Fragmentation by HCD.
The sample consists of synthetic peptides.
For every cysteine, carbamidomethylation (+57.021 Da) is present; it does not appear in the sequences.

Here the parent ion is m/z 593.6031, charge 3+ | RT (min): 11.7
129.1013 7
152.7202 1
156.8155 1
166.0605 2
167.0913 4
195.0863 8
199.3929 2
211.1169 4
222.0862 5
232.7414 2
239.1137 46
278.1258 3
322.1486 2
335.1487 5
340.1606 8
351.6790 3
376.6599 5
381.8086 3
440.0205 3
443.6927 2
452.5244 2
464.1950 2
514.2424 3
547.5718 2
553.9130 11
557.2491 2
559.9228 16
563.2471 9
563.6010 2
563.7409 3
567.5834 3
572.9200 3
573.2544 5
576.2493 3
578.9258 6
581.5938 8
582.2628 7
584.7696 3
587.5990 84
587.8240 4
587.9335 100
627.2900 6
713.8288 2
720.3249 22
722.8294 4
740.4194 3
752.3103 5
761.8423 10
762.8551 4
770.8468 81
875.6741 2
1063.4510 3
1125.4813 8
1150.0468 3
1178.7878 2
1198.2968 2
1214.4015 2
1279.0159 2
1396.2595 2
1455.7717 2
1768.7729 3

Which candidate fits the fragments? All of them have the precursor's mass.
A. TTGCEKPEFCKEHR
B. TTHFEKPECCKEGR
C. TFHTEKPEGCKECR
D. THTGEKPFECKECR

D, that is, THTGEKPFECKECR. The number of matched b and y ions is 0 for A, 3 for B, 7 for C and 13 for D.

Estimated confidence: secure
Annotated peaks:
  587.93 prec-NH3 3+
  587.60 prec-H2O 3+
  770.85 y12 2+
  239.11 b2
  720.32 y11 2+
  559.92 y13 3+
  761.84 y12-H2O 2+
  563.25 y8 2+
  1125.48 y8
  340.16 b3
  627.29 y9 2+
  752.31 y5
  335.15 y2
  376.66 y5 2+
  722.83 b12 2+
  211.12 a2
  514.24 b9 2+
  464.20 y3
  322.15 b3-H2O
  713.83 b12-H2O 2+